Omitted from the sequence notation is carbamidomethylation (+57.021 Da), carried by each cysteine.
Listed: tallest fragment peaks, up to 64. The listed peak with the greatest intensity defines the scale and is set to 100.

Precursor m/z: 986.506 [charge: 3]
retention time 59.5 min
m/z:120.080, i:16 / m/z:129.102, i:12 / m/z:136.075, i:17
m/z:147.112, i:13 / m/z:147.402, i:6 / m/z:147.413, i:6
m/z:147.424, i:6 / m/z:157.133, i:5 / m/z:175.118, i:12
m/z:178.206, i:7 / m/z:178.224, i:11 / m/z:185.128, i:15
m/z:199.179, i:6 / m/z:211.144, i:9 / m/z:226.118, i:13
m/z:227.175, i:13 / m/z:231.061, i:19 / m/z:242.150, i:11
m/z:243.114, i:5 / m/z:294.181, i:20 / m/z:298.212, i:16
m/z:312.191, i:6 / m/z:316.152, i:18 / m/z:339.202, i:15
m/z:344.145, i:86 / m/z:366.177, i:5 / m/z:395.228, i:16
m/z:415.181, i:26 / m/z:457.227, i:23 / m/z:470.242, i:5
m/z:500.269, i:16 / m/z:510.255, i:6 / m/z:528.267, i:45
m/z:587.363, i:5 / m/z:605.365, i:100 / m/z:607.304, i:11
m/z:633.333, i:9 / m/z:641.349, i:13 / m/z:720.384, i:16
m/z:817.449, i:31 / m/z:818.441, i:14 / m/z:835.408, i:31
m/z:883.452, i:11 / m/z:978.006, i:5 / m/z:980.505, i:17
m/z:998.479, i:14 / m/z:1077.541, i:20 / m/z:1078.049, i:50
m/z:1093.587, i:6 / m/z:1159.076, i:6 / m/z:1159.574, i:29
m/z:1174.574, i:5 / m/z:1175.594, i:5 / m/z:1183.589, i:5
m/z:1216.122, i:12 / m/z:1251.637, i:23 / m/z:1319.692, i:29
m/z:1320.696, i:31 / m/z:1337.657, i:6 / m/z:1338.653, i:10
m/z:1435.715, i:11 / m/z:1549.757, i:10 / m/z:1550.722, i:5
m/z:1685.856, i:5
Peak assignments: 605.365 y5; 344.145 b3; 1078.049 y18 2+ isotope; 528.267 b5; 817.449 y7; 1320.696 y11 isotope; 1319.692 y11; 457.227 b4; 294.181 y2; 1077.541 y18 2+; 231.061 b2; 316.152 a3; 980.505 y8; 136.075 immonium Y; 395.228 y3; 720.384 y6; 120.080 immonium F; 298.212 int. IIA; 500.269 a5; 339.202 int. PQL; 185.128 int. IA; 818.441 y7 isotope; 641.349 b6; 147.112 y1; 227.175 int. II; 226.118 int. PQ; 129.102 y1-H2O; 242.150 int. QL; 883.452 b8-H2O; 607.304 int. PQLMH; 211.144 int. PL; 1093.587 y9; 312.191 int. PLT; 1159.076 y19 2+; 199.179 int. II-CO; 510.255 b5-H2O; 470.242 int. PQLM; 366.177 int. HLD; 157.133 int. IA-CO; 587.363 y5-H2O
Peptide call: DDIIALYPQLMHLDPEIYPDPLTFK, 0.99
Chemical formula: C139H209N29O40S
Calculated monoisotopic mass: 2956.4932 Da
Intensity explained: 75%
Backbone bonds with an ion: 15 of 24
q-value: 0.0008
Neutral mass: 2956.496 Da
Order not shown by the fragments: P8-D14, P15-E16, P21-L22

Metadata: Experimental condition: run type: standard; material: synthetic tryptic peptide pool. Precursors were fragmented using HCD; instrument: Orbitrap Fusion ETD. Sample: chemically synthesised peptides.